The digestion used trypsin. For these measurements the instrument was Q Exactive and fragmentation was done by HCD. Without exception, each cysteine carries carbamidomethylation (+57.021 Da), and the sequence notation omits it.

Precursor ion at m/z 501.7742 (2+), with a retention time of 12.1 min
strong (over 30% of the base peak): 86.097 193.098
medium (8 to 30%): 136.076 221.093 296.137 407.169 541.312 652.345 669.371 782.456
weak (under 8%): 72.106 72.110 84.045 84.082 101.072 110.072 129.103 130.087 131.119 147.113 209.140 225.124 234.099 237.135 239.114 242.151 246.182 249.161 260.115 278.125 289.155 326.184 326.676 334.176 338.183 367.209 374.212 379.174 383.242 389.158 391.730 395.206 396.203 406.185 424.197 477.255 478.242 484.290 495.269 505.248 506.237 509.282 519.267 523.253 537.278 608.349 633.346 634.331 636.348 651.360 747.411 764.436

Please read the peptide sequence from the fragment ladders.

The precursor ion at m/z 501.7742 carries charge 2+, so its neutral mass is 1001.534 Da.

The y series goes from the C-terminus, and its starting value is water plus a proton (19.018):
y1 147.113: +128.095 = K
y2 246.182: +99.069 = V
y3 383.242: +137.060 = H
y4 484.290: +101.048 = T
y5 541.312: +57.022 = G
y6 669.371: +128.059 = Q
y7 782.456: +113.085 = L/I
Delta mass, final y ion to intact peptide (MH+): 220.09 = perhaps G + Y (order unknown)

b ladder from the N-terminus, baseline proton = 1.007:
b2 221.093: +220.086 = perhaps G + Y (order unknown)
b3 334.176: +113.083 = L/I

From these steps alone: <220.086>LQGTHVK. L = Leu or Ile.

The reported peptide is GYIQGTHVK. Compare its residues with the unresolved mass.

220.086: GY, 220.085 by calculation
The whole peptide comes to 1001.529 Da, against 1001.534 measured.

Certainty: 0.99
Peak labels: 147.113: y1 | 246.182: y2 | 383.242: y3 | 484.290: y4 | 541.312: y5 | 669.371: y6 | 782.456: y7 | 391.730: y7++ | 221.093: b2 | 334.176: b3 | 129.103: y1-H2O | 130.087: y1-NH3 | 651.360: y6-H2O | 652.345: y6-NH3 | 326.184: y6-H2O++ | 326.676: y6-NH3++ | 193.098: a2 | 209.140: internal HV-CO | 237.135: internal HV | 239.114: internal TH | 242.151: internal IQ | 278.125: internal GTH-H2O | 296.137: internal GTH | 338.183: internal THV | 395.206: internal GTHV | 424.197: internal QGTH | 84.045: Imm-Q-NH3 | 84.082: Imm-K-NH3 | 86.097: Imm-L/I | 101.072: Imm-Q | 110.072: Imm-H | 136.076: Imm-Y